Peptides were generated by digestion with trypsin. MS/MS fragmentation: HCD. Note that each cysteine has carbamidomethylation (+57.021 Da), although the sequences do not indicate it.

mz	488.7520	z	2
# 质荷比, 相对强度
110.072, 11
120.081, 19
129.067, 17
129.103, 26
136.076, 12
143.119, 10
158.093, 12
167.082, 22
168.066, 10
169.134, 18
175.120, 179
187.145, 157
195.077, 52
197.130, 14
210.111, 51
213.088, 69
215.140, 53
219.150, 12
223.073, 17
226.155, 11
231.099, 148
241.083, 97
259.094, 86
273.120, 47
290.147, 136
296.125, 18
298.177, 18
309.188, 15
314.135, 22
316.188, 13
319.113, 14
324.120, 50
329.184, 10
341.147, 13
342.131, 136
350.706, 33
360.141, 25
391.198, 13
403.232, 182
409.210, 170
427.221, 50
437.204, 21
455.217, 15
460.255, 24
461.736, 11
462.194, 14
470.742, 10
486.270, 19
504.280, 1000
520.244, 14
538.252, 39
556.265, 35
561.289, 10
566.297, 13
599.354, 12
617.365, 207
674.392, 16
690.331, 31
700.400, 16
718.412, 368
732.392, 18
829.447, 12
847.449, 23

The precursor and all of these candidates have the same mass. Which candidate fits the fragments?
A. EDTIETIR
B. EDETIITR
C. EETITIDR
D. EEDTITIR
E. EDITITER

Answer C: EETITIDR.

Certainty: 0.99
Interpreted peaks:
158.093	y1-NH3
175.120	y1
187.145	int TI-CO
197.130	int TI-H2O
215.140	int TI
231.099	a2
241.083	b2-H2O
259.094	b2
273.120	y2-NH3
290.147	y2
298.177	int TIT-H2O
309.188	y5²⁺
316.188	int TIT
342.131	b3-H2O
350.706	y6-H2O²⁺
360.141	b3
403.232	y3
455.217	b4-H2O
486.270	y4-H2O
504.280	y4
556.265	b5-H2O
599.354	y5-H2O
617.365	y5
700.400	y6-H2O
718.412	y6
829.447	y7-H2O
847.449	y7